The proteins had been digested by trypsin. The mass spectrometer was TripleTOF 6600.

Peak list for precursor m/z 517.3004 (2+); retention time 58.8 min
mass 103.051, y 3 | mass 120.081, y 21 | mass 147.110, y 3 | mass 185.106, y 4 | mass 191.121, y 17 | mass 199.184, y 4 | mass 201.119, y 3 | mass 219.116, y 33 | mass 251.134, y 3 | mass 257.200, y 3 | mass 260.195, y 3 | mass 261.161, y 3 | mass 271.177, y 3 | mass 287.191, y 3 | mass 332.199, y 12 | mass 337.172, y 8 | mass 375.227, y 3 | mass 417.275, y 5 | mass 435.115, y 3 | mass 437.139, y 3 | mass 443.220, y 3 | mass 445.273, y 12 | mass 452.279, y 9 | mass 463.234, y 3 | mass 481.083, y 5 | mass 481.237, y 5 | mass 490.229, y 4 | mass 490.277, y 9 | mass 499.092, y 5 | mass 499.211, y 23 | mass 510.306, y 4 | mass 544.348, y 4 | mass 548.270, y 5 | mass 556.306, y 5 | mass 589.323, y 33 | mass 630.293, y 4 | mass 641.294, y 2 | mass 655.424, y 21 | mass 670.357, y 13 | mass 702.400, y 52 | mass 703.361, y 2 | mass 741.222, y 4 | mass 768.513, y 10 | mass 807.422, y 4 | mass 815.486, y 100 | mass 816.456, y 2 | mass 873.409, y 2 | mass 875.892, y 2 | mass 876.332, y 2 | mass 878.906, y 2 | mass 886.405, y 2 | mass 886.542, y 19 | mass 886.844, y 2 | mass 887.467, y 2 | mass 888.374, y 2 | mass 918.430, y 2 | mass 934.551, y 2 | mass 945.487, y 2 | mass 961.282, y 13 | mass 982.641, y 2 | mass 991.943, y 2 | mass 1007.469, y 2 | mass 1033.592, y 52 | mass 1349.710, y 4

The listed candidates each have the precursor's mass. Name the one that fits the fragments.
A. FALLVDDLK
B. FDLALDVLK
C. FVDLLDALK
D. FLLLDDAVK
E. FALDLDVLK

A, which is FALLVDDLK.

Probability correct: 0.99
Assigned peaks: 147.11 [y1], 260.20 [y2], 375.23 [y3], 589.32 [y5], 702.40 [y6], 815.49 [y7], 886.54 [y8], 219.12 [b2], 332.20 [b3], 445.27 [b4], 544.35 [b5], 191.12 [a2], 1033.59 [precursor], 120.08 [imm(F)]